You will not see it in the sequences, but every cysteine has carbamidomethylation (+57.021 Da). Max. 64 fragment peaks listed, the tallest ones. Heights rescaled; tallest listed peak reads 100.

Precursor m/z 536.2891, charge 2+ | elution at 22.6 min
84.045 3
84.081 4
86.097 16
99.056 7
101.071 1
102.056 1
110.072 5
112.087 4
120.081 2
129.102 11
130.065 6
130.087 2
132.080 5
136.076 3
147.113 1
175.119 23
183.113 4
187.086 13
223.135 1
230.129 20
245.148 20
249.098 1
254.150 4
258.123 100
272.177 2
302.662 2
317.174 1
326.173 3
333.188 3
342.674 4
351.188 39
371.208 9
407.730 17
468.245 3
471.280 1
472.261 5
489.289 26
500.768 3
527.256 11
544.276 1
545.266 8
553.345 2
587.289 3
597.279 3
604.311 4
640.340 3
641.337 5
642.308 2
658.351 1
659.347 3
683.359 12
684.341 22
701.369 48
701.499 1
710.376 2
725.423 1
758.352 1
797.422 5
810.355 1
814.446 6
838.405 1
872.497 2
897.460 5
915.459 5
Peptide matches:
- AWLPDTGRR 99%
PTMs: none
Elemental formula: C47H74N16O13
Calculated mass: 1070.5621 Da
Explained intensity: 76%
Bonds covered: 7 of 8
Source protein: alpha-glucosidase (SMACR_08406, A0A8S8ZKS2)
Species: Sordaria macrospora
Order not shown by the fragments: G7-R8
Assignments: y1 (175.12), y4 (489.29), y4^2+ (245.15), y5 (604.31), y5^2+ (302.66), y6 (701.37), y6^2+ (351.19), y7 (814.45), y7^2+ (407.73), y8^2+ (500.77), b2 (258.12), b3 (371.21), b6 (684.34), b8 (897.46), y4-H2O (471.28), y4-NH3 (472.26), y5-NH3 (587.29), y6-H2O (683.36), y6-NH3^2+ (342.67), y7-NH3 (797.42), a2 (230.13), LPD internal (326.17), PDTGR internal (527.26), imm(L/I) (86.10), imm(R-NH3) (112.09)

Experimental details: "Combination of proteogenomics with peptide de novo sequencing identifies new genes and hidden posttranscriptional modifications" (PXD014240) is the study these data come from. The sample was sourced from Sordaria macrospora. The sample: strain: R19027 (wild type); genotype: wild type; genome: PRJNA391581; material: mycelium; time: 7 days; medium: BMM liquid medium; method: trypsin digestion, pH 8. The sample was digested using trypsin.